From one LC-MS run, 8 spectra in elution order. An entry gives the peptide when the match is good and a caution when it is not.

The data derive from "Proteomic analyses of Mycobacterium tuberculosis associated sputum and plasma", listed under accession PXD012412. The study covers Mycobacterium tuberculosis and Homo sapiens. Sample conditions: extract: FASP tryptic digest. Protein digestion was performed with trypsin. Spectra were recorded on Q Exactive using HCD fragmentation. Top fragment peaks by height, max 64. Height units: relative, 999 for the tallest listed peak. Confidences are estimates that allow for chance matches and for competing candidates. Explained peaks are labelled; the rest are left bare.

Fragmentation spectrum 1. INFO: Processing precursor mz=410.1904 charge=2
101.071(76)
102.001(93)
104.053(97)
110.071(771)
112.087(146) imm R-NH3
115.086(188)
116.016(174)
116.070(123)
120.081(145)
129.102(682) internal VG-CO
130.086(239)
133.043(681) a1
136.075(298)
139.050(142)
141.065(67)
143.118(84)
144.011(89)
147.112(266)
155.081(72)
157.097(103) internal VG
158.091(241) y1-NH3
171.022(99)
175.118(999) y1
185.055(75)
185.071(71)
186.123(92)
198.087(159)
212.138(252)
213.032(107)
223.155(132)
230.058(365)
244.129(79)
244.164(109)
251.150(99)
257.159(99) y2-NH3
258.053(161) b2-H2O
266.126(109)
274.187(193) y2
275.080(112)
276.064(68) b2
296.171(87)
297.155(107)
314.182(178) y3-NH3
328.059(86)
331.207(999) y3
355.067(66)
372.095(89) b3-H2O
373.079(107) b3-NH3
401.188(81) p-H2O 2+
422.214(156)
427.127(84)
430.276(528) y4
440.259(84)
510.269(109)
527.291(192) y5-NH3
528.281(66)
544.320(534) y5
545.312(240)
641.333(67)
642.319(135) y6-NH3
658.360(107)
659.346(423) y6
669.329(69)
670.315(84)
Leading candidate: C(+57.02)N(+0.98)NVGVR (medium); alternatively C(+57.02)NN(+0.98)VGVR (very low)
Positional isomers that this scan does not fully resolve.

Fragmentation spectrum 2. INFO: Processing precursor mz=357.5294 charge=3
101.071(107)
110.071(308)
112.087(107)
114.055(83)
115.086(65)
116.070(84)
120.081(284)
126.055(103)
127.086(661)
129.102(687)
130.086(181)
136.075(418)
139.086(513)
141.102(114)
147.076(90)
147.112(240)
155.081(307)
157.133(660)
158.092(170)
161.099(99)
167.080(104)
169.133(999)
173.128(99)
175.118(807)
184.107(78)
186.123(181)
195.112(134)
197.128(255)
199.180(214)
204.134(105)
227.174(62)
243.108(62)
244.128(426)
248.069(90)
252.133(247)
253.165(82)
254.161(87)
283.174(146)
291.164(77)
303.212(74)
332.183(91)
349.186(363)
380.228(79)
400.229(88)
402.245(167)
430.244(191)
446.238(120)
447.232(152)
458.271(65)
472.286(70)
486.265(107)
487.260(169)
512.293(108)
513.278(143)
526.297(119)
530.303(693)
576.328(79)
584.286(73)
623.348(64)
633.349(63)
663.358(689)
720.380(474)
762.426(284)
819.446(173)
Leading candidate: not identified

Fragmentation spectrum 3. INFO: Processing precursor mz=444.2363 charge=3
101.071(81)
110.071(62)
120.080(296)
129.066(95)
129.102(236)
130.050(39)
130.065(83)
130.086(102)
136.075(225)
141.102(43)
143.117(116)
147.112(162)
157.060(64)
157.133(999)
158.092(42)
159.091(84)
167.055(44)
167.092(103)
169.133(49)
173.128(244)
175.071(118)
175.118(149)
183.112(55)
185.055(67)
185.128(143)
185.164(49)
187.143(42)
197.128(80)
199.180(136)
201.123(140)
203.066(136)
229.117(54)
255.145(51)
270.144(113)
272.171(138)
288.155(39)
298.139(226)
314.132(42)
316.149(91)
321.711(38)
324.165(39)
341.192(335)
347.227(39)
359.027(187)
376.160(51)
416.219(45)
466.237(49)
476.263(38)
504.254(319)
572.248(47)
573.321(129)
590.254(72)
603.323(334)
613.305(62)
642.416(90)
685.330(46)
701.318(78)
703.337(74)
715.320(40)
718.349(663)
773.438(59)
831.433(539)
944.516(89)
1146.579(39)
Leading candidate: none found

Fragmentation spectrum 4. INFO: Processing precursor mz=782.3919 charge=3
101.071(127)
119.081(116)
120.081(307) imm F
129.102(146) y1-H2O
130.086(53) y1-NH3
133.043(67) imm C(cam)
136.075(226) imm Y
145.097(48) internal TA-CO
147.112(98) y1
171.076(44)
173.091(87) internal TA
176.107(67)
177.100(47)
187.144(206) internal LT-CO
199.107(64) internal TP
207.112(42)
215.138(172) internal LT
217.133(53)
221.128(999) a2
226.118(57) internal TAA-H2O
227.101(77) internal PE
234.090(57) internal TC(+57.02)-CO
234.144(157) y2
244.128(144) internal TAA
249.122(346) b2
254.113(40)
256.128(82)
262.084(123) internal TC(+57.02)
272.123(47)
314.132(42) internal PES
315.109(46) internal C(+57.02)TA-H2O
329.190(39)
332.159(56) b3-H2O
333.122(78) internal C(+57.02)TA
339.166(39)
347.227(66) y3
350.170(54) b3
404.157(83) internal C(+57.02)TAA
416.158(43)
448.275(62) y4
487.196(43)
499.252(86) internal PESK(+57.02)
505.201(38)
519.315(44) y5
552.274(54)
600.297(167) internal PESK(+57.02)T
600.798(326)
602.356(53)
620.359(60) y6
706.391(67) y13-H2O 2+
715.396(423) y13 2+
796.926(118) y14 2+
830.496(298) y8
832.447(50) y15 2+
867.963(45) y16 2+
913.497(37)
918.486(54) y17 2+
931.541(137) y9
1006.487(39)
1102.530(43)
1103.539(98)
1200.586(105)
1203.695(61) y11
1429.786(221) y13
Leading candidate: TFTC(+57.02)TAAYPESK(+57.02)TPLTATLSK (medium)

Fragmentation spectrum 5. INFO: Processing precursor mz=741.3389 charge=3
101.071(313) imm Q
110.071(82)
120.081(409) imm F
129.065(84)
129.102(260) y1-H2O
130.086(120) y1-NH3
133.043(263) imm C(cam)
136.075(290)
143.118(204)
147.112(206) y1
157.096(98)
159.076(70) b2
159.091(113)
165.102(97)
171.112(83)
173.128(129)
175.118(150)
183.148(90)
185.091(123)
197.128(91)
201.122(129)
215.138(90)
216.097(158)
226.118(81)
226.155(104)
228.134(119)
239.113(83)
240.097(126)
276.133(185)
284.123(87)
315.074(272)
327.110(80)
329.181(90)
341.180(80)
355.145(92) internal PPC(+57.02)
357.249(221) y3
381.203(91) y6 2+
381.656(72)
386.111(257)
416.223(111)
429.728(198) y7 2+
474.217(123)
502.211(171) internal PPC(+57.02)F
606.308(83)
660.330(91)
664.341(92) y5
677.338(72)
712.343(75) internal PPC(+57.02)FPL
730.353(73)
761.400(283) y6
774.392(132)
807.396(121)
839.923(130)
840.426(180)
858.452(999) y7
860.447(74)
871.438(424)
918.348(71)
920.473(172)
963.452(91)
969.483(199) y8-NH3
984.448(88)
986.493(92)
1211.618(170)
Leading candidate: TGVNC(+57.02)ETSC(+57.02)VQQPPC(+57.02)FPLK (fairly high)
Formula: C93H148N26O31S3
Share of listed intensity explained: 41%
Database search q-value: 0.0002
Protein: Myeloperoxidase (MPO, P05164)
Cleavage: one end was not made by the enzyme

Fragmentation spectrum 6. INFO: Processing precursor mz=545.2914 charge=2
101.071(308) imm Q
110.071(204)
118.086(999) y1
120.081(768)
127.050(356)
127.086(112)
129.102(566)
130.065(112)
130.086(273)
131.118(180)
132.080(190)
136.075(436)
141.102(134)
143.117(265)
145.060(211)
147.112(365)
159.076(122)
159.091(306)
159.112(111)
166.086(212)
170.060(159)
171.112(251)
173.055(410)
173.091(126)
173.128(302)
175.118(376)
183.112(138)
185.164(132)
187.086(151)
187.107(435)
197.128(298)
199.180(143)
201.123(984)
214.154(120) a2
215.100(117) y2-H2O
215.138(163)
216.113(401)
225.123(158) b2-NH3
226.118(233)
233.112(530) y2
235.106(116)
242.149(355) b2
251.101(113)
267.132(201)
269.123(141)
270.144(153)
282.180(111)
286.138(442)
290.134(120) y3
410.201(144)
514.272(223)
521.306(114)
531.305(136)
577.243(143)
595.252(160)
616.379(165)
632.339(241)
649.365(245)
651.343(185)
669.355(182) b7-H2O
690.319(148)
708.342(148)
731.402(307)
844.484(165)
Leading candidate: LQGTTSVLGDV (medium)

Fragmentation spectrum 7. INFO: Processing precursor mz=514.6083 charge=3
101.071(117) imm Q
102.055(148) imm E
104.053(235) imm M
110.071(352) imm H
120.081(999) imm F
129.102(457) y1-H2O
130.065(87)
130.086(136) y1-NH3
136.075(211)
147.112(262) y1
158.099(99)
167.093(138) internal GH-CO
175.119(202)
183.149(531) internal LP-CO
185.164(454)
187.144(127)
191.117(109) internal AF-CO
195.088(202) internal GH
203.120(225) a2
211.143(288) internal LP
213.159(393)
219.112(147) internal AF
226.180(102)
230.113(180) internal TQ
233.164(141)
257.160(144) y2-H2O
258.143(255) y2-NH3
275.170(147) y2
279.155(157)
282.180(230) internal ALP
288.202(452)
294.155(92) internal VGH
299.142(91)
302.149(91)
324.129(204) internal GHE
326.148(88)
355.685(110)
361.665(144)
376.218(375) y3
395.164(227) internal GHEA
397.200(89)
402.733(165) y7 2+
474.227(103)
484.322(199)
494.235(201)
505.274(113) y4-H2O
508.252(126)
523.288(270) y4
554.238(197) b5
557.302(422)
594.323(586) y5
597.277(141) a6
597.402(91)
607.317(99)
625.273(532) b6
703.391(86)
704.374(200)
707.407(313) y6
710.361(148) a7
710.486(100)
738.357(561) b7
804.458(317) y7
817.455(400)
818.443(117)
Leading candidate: MVGHEALPLAFTQK (high)
Formula: C70H112N18O19S
Share of listed intensity explained: 65%
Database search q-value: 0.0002
Cleavage: one end was not made by the enzyme

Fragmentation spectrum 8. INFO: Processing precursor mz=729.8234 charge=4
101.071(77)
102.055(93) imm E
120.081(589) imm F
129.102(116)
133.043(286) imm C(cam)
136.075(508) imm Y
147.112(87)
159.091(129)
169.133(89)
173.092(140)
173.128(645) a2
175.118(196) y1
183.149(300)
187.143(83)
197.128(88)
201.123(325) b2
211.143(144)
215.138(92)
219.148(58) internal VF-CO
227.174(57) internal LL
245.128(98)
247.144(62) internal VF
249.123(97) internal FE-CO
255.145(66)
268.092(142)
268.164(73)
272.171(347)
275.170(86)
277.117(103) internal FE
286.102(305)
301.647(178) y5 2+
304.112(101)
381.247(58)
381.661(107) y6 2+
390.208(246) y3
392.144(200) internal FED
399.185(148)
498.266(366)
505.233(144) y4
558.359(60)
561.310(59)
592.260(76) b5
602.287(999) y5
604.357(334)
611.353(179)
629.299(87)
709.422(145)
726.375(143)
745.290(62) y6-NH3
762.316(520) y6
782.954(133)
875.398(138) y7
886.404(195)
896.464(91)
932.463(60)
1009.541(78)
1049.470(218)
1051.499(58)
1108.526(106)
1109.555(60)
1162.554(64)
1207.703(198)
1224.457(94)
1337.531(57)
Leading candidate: TVFEDLSDEAERDEYELLC(+57.02)PDNTR (fairly high)
Formula: C122H186N32O49S
Share of listed intensity explained: 51%
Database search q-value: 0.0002
Protein: Lactotransferrin (LTF, P02788)
Cleavage: one end was not made by the enzyme